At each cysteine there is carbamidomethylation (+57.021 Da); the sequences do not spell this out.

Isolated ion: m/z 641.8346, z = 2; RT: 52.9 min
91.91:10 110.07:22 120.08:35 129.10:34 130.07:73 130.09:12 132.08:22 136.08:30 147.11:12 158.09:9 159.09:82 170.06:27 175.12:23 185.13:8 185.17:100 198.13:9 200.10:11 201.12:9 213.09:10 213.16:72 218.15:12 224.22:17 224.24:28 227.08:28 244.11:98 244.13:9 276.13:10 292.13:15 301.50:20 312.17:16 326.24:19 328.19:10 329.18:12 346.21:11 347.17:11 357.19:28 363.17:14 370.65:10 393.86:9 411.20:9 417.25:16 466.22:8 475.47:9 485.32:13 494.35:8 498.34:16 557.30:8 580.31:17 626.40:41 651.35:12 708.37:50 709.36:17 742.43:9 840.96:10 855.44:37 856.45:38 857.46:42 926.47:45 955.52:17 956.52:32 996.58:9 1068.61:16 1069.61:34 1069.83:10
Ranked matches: {"WGIAFGAYAQAK": "99%"}
Formula: C62H87N15O15
Monoisotopic mass: 1281.6506 Da
Protein match: Acyl-CoA dehydrogenase family protein (OGH68_12605, A0ABY6I8C4)
Species: Streptomyces peucetius
Peak identities: b(2)+ (244.11), immonium W (159.09), y(7)+ (708.37), y(9)+ (926.47), y(8)+ (855.44), immonium F (120.08), y(1)-H2O+ (129.10), immonium Y (136.08), b(3)+ (357.19), y(5)+ (580.31), y(4)+ (417.25), GAY internal (292.13), YAQ internal (363.17), y(2)+ (218.15), y(1)-NH3+ (130.09), y(1)+ (147.11), y(3)-NH3+ (329.18), y(6)+ (651.35), AFGA internal (347.17), y(3)+ (346.21), AFG internal (276.13), y(2)-NH3+ (201.12), b(5)-H2O+ (557.30)
Apparently also in the isolation window: VLLVDDQPLLR (2+), giving y(1)+ (175.12), b(2)+ (213.16), b(3)+ (326.24), y(4)+ (498.34), y(5)+ (626.40), y(7)+ (856.45), y(8)+ (955.52), y(9)+ (1068.61)

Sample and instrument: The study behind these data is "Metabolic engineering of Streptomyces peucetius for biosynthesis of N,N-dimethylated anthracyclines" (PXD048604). Material from Streptomyces peucetius subsp. caesius was analysed. The digest was prepared with trypsin. Mass spectrometer Q Exactive HF, fragmentation HCD.